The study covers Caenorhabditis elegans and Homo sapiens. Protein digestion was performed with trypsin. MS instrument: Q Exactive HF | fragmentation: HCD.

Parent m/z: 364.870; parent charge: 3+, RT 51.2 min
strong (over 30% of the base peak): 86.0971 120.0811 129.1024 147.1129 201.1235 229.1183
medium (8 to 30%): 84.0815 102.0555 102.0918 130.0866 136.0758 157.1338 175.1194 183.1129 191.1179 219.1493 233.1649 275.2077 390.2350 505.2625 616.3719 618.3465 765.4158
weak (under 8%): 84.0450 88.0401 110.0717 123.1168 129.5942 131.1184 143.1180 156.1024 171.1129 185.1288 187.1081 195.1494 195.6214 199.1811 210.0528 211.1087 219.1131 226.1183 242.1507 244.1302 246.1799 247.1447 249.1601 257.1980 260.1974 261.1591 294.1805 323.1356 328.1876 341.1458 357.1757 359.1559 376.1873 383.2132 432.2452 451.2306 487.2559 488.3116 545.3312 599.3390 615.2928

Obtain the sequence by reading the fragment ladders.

The precursor's neutral mass is 1091.588 Da, given m/z 364.870 and charge 3+.

The y-ion series, read from the C-terminus, with a start of 19.018 (water plus a proton):
y1 147.1129: +128.0951 = K
y2 275.2077: +128.0948 = K
y3 390.2350: +115.0273 = D
y4 505.2625: +115.0275 = D
y5 618.3465: +113.0840 = L/I
y6 765.4158: +147.0693 = F
MH+ - last y ion: 327.18 = an unassigned stretch

b series, N-terminal residue first, counted from a proton (1.007):
b2 229.1183: +228.1110 = a gap that may be D + L/I, or E + V, or M + P (this step gives no order)
b3 328.1876: +99.0693 = V

These singly charged ions give only part of the sequence: (228.1110 Da)VFLDDKK. Each L may be isoleucine.

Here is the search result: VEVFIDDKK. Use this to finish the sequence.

- VE: calculated 228.111, observed 228.1110
The whole peptide comes to 1091.586 Da, against 1091.588 measured.

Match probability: 99%
Fragment matches:
  84.0450 immonium E-H2O
  84.0815 immonium K-NH3
  86.0971 immonium L/I
  88.0401 immonium D
  102.0555 immonium E
  120.0811 immonium F
  129.1024 y1-H2O
  129.5942 y2-NH3^2
  130.0866 y1-NH3
  147.1129 y1
  187.1081 y3-NH3^2
  195.6214 y3^2
  201.1235 a2
  211.1087 b2-H2O
  219.1493 internal-VF-CO
  229.1183 b2
  233.1649 internal-FI-CO
  244.1302 y4-H2O^2
  247.1447 internal-VF
  257.1980 y2-H2O
  261.1591 internal-FI
  275.2077 y2
  328.1876 b3
  359.1559 internal-DDK
  376.1873 internal-EVF
  383.2132 y6^2
  390.2350 y3
  487.2559 y4-H2O
  505.2625 y4
  618.3465 y5
  765.4158 y6